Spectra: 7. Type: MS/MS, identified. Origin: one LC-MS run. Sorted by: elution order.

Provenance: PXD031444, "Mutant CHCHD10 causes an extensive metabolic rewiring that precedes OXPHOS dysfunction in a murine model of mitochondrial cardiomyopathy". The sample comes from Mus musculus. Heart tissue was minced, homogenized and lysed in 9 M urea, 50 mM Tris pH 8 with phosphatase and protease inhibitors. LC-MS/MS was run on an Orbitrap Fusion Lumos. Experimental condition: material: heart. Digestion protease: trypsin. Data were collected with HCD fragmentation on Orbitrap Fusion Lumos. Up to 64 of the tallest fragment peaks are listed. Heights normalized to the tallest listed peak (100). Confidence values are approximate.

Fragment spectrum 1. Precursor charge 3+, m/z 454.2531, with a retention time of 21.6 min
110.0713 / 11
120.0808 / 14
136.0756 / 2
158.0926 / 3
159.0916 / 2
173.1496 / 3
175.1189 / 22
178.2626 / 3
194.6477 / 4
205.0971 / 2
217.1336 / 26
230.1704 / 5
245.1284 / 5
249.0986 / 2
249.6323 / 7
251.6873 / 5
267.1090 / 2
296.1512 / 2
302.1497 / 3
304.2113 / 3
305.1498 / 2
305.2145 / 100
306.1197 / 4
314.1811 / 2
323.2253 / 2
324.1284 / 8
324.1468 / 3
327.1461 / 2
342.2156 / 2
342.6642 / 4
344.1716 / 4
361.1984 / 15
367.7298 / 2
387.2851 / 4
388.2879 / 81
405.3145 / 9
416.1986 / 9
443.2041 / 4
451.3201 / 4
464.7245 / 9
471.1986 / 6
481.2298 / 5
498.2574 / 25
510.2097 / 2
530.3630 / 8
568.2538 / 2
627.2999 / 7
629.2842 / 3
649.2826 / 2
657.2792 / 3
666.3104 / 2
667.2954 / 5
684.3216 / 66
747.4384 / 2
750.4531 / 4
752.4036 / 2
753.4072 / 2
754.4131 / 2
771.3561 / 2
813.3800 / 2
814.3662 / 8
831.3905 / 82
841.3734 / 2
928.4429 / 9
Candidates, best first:
1. K(+304.21)PFGEHWR - very strong, 98%
Fragment matches: [(175.1189, "y1"), (361.1984, "y2"), (498.2574, "y3"), (249.6323, "y3(2+)"), (627.2999, "y4"), (684.3216, "y5"), (342.6642, "y5(2+)"), (831.3905, "y6"), (416.1986, "y6(2+)"), (928.4429, "y7"), (464.7245, "y7(2+)"), (530.3630, "b2"), (367.7298, "b4(2+)"), (158.0926, "y1-NH3"), (344.1716, "y2-NH3"), (481.2298, "y3-NH3"), (305.1498, "y4-H2O(2+)"), (666.3104, "y5-H2O"), (667.2954, "y5-NH3"), (813.3800, "y6-H2O"), (814.3662, "y6-NH3"), (405.3145, "a1"), (205.0971, "int FG"), (217.1336, "int PF-CO"), (245.1284, "int PF"), (249.0986, "int EH-H2O"), (267.1090, "int EH"), (296.1512, "int HW-CO"), (302.1497, "int PFG"), (306.1197, "int GEH-H2O"), (324.1284, "int GEH"), (324.1468, "int HW"), (471.1986, "int FGEH"), (510.2097, "int GEHW"), (568.2538, "int PFGEH"), (110.0713, "imm H"), (120.0808, "imm F"), (159.0916, "imm W"), (305.2145, "whole tag")]

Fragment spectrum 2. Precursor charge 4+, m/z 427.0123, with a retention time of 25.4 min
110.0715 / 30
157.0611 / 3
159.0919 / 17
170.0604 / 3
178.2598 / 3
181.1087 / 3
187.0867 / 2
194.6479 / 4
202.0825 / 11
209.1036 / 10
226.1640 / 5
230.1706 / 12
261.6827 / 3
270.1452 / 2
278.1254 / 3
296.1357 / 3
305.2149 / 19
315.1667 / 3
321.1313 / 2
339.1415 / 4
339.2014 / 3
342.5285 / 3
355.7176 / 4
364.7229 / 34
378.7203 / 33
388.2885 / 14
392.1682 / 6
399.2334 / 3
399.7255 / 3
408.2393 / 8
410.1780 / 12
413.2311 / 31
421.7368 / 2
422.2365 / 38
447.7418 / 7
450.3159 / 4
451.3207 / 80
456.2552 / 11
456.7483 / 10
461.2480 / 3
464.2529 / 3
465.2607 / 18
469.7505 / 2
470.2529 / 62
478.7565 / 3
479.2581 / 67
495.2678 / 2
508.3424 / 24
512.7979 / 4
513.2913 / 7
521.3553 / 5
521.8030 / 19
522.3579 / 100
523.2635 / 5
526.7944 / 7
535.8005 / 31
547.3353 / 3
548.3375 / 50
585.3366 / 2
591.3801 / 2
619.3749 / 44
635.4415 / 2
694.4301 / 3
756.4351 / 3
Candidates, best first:
1. K(+304.21)DAHSNLLAK(+304.21) - strong, 90%
2. (+304.21)-KDAHSNLLAK(+304.21) - very weak, 5%
Fragment matches, taking the likeliest candidate: [(451.3207, "y1"), (226.1640, "y1(2+)"), (522.3579, "y2"), (261.6827, "y2(2+)"), (635.4415, "y3"), (548.3375, "b2"), (619.3749, "b3"), (756.4351, "b4"), (378.7203, "b4(2+)"), (422.2365, "b5(2+)"), (479.2581, "b6(2+)"), (535.8005, "b7(2+)"), (413.2311, "b5-H2O(2+)"), (470.2529, "b6-H2O(2+)"), (526.7944, "b7-H2O(2+)"), (591.3801, "a3"), (181.1087, "int AH-CO"), (202.0825, "int SN"), (209.1036, "int AH"), (278.1254, "int AHS-H2O"), (296.1357, "int AHS"), (315.1667, "int SNL"), (321.1313, "int HSN-H2O"), (339.1415, "int HSN"), (410.1780, "int AHSN"), (110.0715, "imm H"), (305.2149, "whole tag")]

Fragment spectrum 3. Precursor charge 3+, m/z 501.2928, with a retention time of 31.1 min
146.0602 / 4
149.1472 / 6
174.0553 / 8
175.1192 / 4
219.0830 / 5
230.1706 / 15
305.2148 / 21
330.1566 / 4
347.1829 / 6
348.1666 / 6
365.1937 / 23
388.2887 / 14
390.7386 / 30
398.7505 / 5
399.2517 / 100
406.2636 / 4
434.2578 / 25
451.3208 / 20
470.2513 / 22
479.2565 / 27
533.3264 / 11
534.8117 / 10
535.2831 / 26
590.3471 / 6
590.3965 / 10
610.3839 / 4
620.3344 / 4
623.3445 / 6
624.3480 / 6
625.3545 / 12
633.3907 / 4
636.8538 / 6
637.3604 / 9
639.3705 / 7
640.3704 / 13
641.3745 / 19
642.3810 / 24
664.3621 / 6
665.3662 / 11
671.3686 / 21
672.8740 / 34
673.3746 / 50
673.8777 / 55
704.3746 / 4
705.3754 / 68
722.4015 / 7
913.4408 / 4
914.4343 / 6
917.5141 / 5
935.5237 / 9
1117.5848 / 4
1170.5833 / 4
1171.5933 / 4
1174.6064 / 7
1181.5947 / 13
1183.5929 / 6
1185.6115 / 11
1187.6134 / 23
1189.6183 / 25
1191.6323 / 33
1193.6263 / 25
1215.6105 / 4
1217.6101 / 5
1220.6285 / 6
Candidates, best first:
1. (+304.21)-EVGDW(+3.99)RK(+304.21) - strong, 90%
Fragment matches: [(451.3208, "y1"), (399.2517, "y3(2+)"), (534.8117, "y6(2+)"), (434.2578, "b1"), (533.3264, "b2"), (590.3471, "b3"), (705.3754, "b4"), (590.3965, "y2-NH3"), (390.7386, "y3-NH3(2+)"), (406.2636, "a1"), (305.2148, "whole tag")]

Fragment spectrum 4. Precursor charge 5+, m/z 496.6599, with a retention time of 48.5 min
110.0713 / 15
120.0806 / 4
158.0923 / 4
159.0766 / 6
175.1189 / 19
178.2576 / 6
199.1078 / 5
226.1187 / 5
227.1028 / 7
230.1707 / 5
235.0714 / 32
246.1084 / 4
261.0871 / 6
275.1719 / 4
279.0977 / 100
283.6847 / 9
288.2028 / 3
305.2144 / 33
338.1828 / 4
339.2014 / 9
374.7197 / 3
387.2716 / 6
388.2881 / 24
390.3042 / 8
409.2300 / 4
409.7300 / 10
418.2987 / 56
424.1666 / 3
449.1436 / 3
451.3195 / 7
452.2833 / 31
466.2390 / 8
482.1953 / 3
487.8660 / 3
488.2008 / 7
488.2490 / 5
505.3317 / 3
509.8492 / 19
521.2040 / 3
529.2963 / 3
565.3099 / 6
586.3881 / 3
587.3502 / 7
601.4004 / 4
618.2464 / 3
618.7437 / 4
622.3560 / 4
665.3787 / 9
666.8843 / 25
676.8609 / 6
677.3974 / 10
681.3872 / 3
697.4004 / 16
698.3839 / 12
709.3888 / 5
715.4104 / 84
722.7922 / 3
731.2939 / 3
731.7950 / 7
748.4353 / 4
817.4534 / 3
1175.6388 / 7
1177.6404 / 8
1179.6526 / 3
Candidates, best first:
1. (+304.21)-LPAK(+304.21)PEVSSDEDVQYR plus a calcium ion in place of two protons (+37.947 Da), site not determined - strong, 90%
Fragment matches: [(175.1189, "y1"), (338.1828, "y2"), (466.2390, "y3"), (565.3099, "y4"), (424.1666, "y6(2+)"), (618.2464, "y10(2+)"), (731.2939, "y12(2+)"), (418.2987, "b1"), (586.3881, "b3"), (509.8492, "b4(2+)"), (158.0923, "y1-NH3"), (390.3042, "a1"), (305.2144, "whole tag"), (618.7437, "y10(2+) M+1")]

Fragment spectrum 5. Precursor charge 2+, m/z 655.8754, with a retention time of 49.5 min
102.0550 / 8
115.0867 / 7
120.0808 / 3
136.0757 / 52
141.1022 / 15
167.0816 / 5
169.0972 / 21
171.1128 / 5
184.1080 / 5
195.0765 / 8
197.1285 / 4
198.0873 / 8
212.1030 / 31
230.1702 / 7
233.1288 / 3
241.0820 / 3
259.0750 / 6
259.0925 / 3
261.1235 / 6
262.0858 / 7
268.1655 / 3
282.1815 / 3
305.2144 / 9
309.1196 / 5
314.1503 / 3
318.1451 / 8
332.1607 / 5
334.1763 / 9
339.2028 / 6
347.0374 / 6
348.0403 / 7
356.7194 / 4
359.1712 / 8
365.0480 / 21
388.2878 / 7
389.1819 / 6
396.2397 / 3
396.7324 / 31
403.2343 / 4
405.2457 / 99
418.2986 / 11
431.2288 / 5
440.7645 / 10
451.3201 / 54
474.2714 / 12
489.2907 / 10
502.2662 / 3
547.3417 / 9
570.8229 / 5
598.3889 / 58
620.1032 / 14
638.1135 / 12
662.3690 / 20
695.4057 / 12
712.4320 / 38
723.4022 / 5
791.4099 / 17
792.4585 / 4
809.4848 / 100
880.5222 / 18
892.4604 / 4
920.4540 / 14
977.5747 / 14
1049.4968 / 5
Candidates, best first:
1. IGYPAPNFK(+304.21) - very strong, 99%
Fragment matches: [(451.3201, "y1"), (598.3889, "y2"), (712.4320, "y3"), (809.4848, "y4"), (405.2457, "y4(2+)"), (880.5222, "y5"), (440.7645, "y5(2+)"), (977.5747, "y6"), (489.2907, "y6(2+)"), (570.8229, "y7(2+)"), (171.1128, "b2"), (334.1763, "b3"), (431.2288, "b4"), (502.2662, "b5"), (695.4057, "y3-NH3"), (792.4585, "y4-NH3"), (396.7324, "y4-NH3(2+)"), (403.2343, "a4"), (474.2714, "a5"), (141.1022, "int PA-CO"), (169.0972, "int PA"), (184.1080, "int PN-CO"), (212.1030, "int PN"), (233.1288, "int YP-CO"), (261.1235, "int YP"), (318.1451, "int GYP"), (332.1607, "int YPA"), (359.1712, "int PNF"), (389.1819, "int GYPA"), (120.0808, "imm F"), (136.0757, "imm Y"), (305.2144, "whole tag")]

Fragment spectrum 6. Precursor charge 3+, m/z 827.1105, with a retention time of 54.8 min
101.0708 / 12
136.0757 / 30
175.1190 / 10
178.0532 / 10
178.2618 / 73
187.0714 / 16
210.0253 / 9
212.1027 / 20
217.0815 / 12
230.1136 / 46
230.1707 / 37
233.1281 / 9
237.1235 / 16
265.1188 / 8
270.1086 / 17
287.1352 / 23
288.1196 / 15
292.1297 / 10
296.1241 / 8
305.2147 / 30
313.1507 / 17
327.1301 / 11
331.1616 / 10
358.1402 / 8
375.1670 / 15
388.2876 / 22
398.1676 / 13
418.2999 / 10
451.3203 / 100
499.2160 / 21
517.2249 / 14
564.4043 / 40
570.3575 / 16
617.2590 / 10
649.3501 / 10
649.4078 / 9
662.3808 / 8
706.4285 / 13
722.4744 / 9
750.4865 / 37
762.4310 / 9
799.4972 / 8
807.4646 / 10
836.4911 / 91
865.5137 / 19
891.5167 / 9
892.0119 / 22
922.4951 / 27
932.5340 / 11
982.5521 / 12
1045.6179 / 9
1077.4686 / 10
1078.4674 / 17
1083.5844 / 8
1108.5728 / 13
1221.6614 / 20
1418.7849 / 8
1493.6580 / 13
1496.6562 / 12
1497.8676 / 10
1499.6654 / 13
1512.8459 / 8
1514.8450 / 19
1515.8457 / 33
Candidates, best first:
1. ADTQTYQPYNK(+304.21)DWIK(+304.21) - very strong, 99%
Fragment matches: [(451.3203, "y1"), (564.4043, "y2"), (750.4865, "y3"), (865.5137, "y4"), (649.4078, "y5(2+)"), (706.4285, "y6(2+)"), (836.4911, "y8(2+)"), (187.0714, "b2"), (288.1196, "b3"), (517.2249, "b5"), (891.5167, "y9-H2O(2+)"), (892.0119, "y9-NH3(2+)"), (270.1086, "b3-H2O"), (398.1676, "b4-H2O"), (499.2160, "b5-H2O"), (313.1507, "int TQT-H2O"), (331.1616, "int TQT"), (375.1670, "int PYN"), (662.3808, "int NK(+304.21)D"), (807.4646, "int PYNK(+304.21)"), (922.4951, "int PYNK(+304.21)D"), (1108.5728, "int PYNK(+304.21)DW"), (101.0708, "imm Q"), (136.0757, "imm Y"), (305.2147, "whole tag")]

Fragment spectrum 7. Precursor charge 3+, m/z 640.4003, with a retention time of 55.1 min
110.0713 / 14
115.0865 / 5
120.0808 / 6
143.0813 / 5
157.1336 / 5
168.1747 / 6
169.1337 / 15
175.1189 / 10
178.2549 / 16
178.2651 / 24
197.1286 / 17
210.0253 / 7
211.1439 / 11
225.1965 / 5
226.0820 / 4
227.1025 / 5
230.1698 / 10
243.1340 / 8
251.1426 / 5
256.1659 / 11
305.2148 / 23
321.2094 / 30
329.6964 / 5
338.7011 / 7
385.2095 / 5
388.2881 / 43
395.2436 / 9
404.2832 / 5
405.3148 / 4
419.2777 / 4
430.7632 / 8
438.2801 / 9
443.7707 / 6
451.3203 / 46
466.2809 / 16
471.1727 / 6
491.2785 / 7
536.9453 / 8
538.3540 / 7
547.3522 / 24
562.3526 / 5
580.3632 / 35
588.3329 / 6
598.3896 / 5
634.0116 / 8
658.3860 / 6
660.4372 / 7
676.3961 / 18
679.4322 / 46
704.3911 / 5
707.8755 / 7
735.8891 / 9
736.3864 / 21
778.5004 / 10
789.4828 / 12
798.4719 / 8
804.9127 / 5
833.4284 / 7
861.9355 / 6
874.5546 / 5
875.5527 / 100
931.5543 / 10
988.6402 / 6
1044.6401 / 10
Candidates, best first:
1. AALENK(+304.21)LPVVEK(+304.21) - very strong, 99%
Fragment matches: [(451.3203, "y1"), (580.3632, "y2"), (679.4322, "y3"), (778.5004, "y4"), (875.5527, "y5"), (438.2801, "y5(2+)"), (988.6402, "y6"), (143.0813, "b2"), (256.1659, "b3"), (385.2095, "b4"), (931.5543, "b6"), (466.2809, "b6(2+)"), (1044.6401, "b7"), (562.3526, "y2-H2O"), (115.0865, "a2"), (658.3860, "int ENK(+304.21)-H2O"), (660.4372, "int NK(+304.21)L"), (676.3961, "int ENK(+304.21)"), (789.4828, "int LENK(+304.21)"), (305.2148, "whole tag")]